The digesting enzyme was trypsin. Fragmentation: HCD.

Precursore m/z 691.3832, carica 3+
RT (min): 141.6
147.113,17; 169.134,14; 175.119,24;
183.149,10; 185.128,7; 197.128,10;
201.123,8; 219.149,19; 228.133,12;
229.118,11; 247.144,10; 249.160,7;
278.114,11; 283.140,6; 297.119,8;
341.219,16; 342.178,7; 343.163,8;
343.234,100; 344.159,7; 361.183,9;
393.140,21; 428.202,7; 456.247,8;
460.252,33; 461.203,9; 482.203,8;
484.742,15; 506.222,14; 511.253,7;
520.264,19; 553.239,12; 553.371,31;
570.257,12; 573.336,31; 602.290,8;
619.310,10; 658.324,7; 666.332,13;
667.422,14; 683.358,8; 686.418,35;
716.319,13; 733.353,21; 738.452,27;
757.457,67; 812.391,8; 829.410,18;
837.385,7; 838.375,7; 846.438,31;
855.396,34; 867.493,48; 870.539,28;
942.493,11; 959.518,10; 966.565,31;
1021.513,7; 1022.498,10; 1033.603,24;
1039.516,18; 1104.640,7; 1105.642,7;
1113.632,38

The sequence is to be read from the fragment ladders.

The precursor m/z of 691.3832 at charge 3+ translates to a neutral mass of 2071.128 Da.

Series: y; read from: C-terminus; start: water plus a proton (19.018):
y1 147.113: +128.095 = K
y3 343.234: +196.121 = a gap that may be P + V (this step gives no order)
y5 553.371: +210.137 = a gap that may be L/I + P (this step gives no order)
y6 667.422: +114.051 = N
y7 738.452: +71.030 = A
y8 867.493: +129.041 = E
y9 966.565: +99.072 = V
y10 1113.632: +147.067 = F
Spacing between the final y ion and MH+: 958.50 = unidentified residues

We read the b series from the N-terminus, starting from a proton (1.007):
b2 278.114: +277.107 = a gap that may be N + Y (this step gives no order)
b3 393.140: +115.026 = D
b4 506.222: +113.082 = L/I
b5 619.310: +113.088 = L/I
b6 733.353: +114.043 = N
b7 846.438: +113.085 = L/I
b8 959.518: +113.080 = L/I

Partial sequence: {277.107}DLLNLLFVEAN{210.137}{196.121}K. Each L may be isoleucine.

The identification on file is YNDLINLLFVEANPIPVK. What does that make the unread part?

YN accounts for the 277.107 gap (calc. 277.106).
PI accounts for the 210.137 gap (calc. 210.137).
PV accounts for the 196.121 gap (calc. 196.121).
Peptide mass: 2071.135 Da (calculated).

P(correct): 99%
Peak identities: 147.11 y1+, 169.13 int. PV-CO, 197.13 int. PV, 201.12 int. DL-CO, 219.15 int. FV-CO, 228.13 int. IN, 229.12 int. DL, 247.14 int. FV, 278.11 b2+, 283.14 int. ANP, 341.22 int. LIN, 343.16 int. NDL, 343.23 y3+, 393.14 b3+, 456.25 int. NDLI, 506.22 b4+, 553.37 y5+, 602.29 b5-NH3+, 619.31 b5+, 667.42 y6+, 716.32 b6-NH3+, 733.35 b6+, 738.45 y7+, 829.41 b7-NH3+, 846.44 b7+, 867.49 y8+, 942.49 b8-NH3+, 959.52 b8+, 966.57 y9+, 1113.63 y10+